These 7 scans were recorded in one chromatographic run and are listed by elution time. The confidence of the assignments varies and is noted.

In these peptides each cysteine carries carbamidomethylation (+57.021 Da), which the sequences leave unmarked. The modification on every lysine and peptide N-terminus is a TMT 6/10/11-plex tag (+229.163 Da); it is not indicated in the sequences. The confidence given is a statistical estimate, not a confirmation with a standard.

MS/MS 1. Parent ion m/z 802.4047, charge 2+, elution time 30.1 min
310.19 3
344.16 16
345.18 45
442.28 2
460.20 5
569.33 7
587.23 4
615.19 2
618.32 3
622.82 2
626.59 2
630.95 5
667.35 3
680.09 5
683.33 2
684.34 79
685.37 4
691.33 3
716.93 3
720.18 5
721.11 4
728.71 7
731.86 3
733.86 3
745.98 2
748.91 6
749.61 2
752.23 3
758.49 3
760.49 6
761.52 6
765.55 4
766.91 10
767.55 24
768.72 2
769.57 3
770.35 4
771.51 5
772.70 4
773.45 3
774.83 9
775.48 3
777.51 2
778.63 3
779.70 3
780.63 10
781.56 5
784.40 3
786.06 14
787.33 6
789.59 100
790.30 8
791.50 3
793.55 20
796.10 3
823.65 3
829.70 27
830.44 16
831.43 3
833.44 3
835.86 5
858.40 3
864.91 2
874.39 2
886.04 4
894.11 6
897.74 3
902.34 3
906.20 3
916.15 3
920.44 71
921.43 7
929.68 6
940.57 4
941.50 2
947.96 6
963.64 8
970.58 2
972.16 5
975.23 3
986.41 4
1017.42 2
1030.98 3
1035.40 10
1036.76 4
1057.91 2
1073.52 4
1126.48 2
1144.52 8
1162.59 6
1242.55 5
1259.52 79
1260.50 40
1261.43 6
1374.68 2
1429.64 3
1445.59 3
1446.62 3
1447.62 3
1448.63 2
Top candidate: NPQN(deam)SSQSADGLR
Confidence: confident
Protein's organism: Homo sapiens
Stretches of unproven order: P2-Q3, G11-L12
Annotation: 344.16 -> b1 | 345.18 -> y3 | 442.28 -> y4-H2O | 460.20 -> y4 | 569.33 -> b3 | 618.32 -> y6 | 667.35 -> b4-NH3 | 684.34 -> b4 | 685.37 -> b4+i | 793.55 -> p-H2O(2+) | 830.44 -> a6 | 833.44 -> y8 | 858.40 -> b6 | 920.44 -> y9 | 921.43 -> y9+i | 986.41 -> b7 | 1017.42 -> y10-H2O | 1035.40 -> y10 | 1073.52 -> b8 | 1126.48 -> b9-H2O | 1144.52 -> b9 | 1259.52 -> b10 | 1260.50 -> y12 | 1261.43 -> y12+i | 1429.64 -> b12

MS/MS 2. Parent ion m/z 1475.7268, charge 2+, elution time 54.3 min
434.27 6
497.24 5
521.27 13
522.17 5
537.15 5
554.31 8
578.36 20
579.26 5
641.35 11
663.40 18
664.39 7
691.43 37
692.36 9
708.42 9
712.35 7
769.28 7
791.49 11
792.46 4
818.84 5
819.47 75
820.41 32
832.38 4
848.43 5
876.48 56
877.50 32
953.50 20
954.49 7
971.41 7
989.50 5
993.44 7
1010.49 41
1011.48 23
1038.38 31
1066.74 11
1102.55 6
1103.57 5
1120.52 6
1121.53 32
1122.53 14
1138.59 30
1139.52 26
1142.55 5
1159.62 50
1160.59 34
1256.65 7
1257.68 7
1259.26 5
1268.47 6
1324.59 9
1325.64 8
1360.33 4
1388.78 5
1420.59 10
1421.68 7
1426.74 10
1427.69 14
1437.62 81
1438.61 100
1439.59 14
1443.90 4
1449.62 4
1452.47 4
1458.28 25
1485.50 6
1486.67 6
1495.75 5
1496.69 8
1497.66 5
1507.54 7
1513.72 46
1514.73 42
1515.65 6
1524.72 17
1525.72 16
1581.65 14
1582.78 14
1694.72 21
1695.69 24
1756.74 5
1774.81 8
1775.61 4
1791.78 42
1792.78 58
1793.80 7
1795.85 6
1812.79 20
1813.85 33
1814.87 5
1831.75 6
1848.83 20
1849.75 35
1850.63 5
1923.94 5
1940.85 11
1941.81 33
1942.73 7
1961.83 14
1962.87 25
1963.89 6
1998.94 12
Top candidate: GFSGLQGP(ox)P(ox)GPP(ox)GSP(ox)GEQGPSGASGPAGPR
Confidence: likely
Annotation: 434.27 -> b2 | 497.24 -> y5 | 521.27 -> b3 | 522.17 -> b3+i | 554.31 -> y6 | 578.36 -> b4 | 579.26 -> b4+i | 641.35 -> y7 | 663.40 -> a5 | 691.43 -> b5 | 692.36 -> b5+i | 712.35 -> y8 | 769.28 -> y9 | 791.49 -> a6 or y18(2+) | 819.47 -> b6 | 820.41 -> b6+i | 876.48 -> b7 | 877.50 -> b7+i | 953.50 -> y11 | 954.49 -> y11+i | 989.50 -> b8 | 993.44 -> y12-NH3 | 1010.49 -> y12 | 1011.48 -> y12+i | 1038.38 -> y23(2+) | 1066.74 -> y24(2+) | 1102.55 -> b9 | 1103.57 -> b9+i | 1120.52 -> y13-H2O | 1121.53 -> y13-NH3 or y25-H2O(2+) | 1138.59 -> y13 | 1139.52 -> y13+i | 1142.55 -> b10-NH3 | 1159.62 -> b10 | 1160.59 -> b10+i | 1256.65 -> b11 | 1259.26 -> y28(2+) | 1324.59 -> y15 | 1325.64 -> y15+i | 1420.59 -> y16-NH3 | 1421.68 -> y16-NH3+i | 1426.74 -> b13 | 1437.62 -> y16 | 1495.75 -> b14-H2O | 1496.69 -> b14-NH3 | 1497.66 -> b14-NH3+i | 1513.72 -> b14 | 1514.73 -> b14+i | 1524.72 -> y17 | 1525.72 -> y17+i | 1581.65 -> y18 | 1582.78 -> y18+i | 1694.72 -> y19 | 1695.69 -> y19+i | 1774.81 -> y20-NH3 | 1775.61 -> y20-NH3+i | 1791.78 -> y20 | 1792.78 -> y20+i | 1795.85 -> b17-NH3 | 1812.79 -> b17 | 1831.75 -> y21-NH3 | 1848.83 -> y21 | 1923.94 -> b18-NH3 | 1940.85 -> b18 | 1961.83 -> y22

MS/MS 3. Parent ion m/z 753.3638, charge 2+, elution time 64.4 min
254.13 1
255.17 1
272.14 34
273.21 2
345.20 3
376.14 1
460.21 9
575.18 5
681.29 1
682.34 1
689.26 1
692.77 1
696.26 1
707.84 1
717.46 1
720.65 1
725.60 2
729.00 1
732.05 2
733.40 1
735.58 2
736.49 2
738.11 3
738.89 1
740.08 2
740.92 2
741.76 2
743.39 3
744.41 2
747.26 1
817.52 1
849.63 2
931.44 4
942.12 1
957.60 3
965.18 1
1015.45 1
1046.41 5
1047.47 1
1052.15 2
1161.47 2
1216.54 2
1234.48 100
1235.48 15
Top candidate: DN(deam)DGWLTSDPR
Confidence: probable
Protein's organism: Homo sapiens
Stretches of unproven order: D3-D9, P10-R11
Annotation: 272.14 -> y2 | 345.20 -> b1 | 460.21 -> b2 | 1046.41 -> y9 | 1047.47 -> y9+i | 1161.47 -> y10 | 1234.48 -> b9 | 1235.48 -> b9+i

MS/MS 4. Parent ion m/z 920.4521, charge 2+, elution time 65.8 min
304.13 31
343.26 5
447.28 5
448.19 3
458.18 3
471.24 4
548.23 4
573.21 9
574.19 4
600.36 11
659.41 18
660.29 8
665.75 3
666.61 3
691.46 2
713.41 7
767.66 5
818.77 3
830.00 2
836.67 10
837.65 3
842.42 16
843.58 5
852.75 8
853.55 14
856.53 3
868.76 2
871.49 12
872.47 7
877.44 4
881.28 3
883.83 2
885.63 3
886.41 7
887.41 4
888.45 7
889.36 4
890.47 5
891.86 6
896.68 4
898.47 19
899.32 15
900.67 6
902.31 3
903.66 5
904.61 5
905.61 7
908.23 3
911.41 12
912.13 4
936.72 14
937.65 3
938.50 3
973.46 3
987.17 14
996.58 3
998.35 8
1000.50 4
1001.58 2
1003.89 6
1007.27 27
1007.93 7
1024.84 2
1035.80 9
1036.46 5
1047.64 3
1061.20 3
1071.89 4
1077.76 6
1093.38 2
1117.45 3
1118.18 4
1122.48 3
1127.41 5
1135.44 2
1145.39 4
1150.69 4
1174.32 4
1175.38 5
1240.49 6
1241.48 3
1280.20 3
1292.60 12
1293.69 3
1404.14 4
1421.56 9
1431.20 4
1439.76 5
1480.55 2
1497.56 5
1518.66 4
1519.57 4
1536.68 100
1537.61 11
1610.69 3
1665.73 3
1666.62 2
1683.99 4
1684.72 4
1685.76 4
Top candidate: LQELEGTYEEN(deam)ER
Confidence: confident
Protein's organism: Homo sapiens
Stretches of unproven order: G6-T7, Y8-E9
Annotation: 304.13 -> y2 | 343.26 -> b1 | 471.24 -> b2 | 548.23 -> y4 | 600.36 -> b3 | 713.41 -> b4 | 842.42 -> b5 | 843.58 -> b5+i | 871.49 -> a6 | 911.41 -> p-H2O(2+) | 998.35 -> y8 | 1000.50 -> b7 | 1001.58 -> b7+i | 1127.41 -> y9 | 1240.49 -> y10 | 1241.48 -> y10+i | 1292.60 -> b9 | 1293.69 -> b9+i | 1421.56 -> b10 | 1480.55 -> y12-NH3 | 1497.56 -> y12 | 1518.66 -> b11-H2O | 1519.57 -> b11-NH3 | 1536.68 -> b11 | 1537.61 -> b11+i | 1665.73 -> b12 | 1666.62 -> b12+i

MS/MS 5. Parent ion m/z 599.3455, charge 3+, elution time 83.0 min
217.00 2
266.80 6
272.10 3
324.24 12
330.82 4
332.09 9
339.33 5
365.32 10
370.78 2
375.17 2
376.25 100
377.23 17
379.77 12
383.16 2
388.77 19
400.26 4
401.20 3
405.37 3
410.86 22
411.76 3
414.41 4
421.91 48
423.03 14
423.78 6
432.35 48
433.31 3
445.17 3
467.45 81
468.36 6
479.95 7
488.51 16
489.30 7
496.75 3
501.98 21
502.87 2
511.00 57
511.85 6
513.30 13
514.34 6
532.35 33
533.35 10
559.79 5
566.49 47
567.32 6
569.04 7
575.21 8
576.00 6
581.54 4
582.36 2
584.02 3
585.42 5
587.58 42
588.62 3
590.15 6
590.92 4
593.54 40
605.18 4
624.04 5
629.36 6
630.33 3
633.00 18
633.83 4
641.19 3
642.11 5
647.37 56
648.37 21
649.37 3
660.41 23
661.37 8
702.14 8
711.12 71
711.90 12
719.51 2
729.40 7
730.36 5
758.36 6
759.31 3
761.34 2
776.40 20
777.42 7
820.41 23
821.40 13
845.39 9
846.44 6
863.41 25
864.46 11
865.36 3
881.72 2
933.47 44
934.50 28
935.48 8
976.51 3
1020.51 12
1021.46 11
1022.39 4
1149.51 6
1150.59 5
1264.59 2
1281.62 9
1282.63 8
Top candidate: not identified

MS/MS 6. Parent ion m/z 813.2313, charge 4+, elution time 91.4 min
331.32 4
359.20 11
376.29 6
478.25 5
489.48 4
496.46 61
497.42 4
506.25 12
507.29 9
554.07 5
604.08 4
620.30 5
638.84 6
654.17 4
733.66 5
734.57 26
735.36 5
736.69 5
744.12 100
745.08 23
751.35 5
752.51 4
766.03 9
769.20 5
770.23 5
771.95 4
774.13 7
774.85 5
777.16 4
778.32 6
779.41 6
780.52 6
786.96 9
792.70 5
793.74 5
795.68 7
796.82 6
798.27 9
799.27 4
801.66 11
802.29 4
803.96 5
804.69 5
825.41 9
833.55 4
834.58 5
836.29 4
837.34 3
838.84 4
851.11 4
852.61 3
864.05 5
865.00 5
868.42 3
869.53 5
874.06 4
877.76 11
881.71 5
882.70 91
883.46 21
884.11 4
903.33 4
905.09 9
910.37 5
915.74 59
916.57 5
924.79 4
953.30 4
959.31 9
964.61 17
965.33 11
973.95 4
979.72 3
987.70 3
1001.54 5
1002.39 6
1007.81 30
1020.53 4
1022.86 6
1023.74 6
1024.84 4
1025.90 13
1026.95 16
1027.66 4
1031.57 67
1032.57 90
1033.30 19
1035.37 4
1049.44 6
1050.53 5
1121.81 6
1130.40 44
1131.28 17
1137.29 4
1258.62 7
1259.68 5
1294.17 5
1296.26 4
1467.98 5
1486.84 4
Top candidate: no peptide assigned

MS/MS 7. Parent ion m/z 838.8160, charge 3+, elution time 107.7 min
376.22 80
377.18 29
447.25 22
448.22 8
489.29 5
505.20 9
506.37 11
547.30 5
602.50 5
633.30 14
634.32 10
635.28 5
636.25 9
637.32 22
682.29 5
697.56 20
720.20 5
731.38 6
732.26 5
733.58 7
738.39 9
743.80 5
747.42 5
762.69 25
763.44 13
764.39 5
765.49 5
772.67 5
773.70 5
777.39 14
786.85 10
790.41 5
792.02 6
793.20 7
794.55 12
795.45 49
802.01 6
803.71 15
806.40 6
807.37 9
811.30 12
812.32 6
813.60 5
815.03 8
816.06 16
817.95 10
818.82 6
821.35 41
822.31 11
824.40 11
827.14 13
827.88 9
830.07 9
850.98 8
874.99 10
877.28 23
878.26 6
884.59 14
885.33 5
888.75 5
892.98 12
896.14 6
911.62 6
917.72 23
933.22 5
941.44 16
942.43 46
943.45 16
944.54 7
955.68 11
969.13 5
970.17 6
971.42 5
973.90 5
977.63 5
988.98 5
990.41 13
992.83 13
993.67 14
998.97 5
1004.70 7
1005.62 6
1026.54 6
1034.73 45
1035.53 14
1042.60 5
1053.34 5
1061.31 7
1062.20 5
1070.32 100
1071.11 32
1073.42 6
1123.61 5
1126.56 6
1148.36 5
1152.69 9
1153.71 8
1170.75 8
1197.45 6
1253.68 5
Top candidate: ILNN(deam)SGLPITSAIDLEDAAK
Confidence: possible
Lower-ranked matches: ILN(deam)NSGLPITSAIDLEDAAK - possible
Protein's organism: Homo sapiens
Annotation (first sequence): 376.22 -> y1 | 377.18 -> y1+i | 447.25 -> y2 | 448.22 -> y2+i | 633.30 -> y4 | 697.56 -> b12-H2O(2+) | 738.39 -> y12(2+) | 786.85 -> y13(2+) | 811.30 -> b6-H2O or b14-H2O(2+) | 877.28 -> b15(2+) | 941.44 -> b16(2+) | 942.43 -> b7 | 943.45 -> b7+i | 990.41 -> y7 | 998.97 -> b17(2+) | 1034.73 -> b18(2+) | 1070.32 -> b19(2+) | 1152.69 -> b9 | 1153.71 -> b9+i | 1253.68 -> b10

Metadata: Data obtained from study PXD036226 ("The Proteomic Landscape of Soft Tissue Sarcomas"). Taxonomy: Homo sapiens. Sample conditions: material: formalin-fixed paraffin-embedded tumour tissue; clinical group: soft tissue sarcoma; mixed: 10 sarcoma patient samples plus pooled reference; fraction: high-pH fraction 05. The digesting enzyme was trypsin. Acquired on Orbitrap Fusion Lumos with CID. MS2 resolution: low (0.5 m/z tolerance).